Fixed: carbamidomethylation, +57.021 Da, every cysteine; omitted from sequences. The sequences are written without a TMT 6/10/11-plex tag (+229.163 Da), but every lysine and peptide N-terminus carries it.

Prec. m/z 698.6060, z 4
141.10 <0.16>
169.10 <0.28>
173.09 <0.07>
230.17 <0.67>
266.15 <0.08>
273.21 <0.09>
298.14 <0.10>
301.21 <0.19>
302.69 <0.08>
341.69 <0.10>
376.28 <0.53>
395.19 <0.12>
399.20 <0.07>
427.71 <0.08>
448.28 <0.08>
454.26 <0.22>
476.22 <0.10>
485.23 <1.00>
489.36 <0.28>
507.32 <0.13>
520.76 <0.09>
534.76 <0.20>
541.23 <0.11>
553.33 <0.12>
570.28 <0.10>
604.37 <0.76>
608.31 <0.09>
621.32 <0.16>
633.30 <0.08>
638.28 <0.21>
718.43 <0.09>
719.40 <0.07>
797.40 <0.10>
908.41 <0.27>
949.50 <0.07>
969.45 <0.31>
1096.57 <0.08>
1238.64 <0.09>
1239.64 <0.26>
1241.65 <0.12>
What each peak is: [(485.23, "b7++"), (604.37, "y3"), (230.17, "intact tag"), (376.28, "y1"), (969.45, "b7"), (169.10, "int. PA"), (454.26, "b2"), (638.28, "int. PPAEQD"), (534.76, "b8++"), (141.10, "int. PA-CO"), (621.32, "y9++"), (507.32, "y2"), (395.19, "int. PPAE"), (553.33, "b3"), (1241.65, "y9"), (541.23, "int. PAEQD"), (797.40, "b5"), (570.28, "b9++"), (298.14, "int. PAE"), (341.69, "b4++"), (476.22, "b7-H2O++"), (427.71, "b6++"), (302.69, "y3++"), (266.15, "int. PPA"), (633.30, "b11-H2O++"), (399.20, "b5++"), (719.40, "y4")]
Peptide matches:
1) SHVEDGDVAGSPAVPPAEQDPMK (near certain, 99%)
Mods: only the fixed ones
Calculated monoisotopic mass: 2790.3900 Da
Intensity explained: 78%
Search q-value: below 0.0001
Protein: Ribosome-binding protein 1 (Rrbp1, Q99PL5)
Residues: 1462-1484
Order not fixed by the main ion series: S1-H2, G10-V14, P15-Q19

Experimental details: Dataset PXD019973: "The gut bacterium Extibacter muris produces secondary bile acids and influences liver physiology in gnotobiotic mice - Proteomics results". The sample was prepared from Mus musculus. Proteins were subjected to digestion with trypsin. Instrument: Q Exactive HF.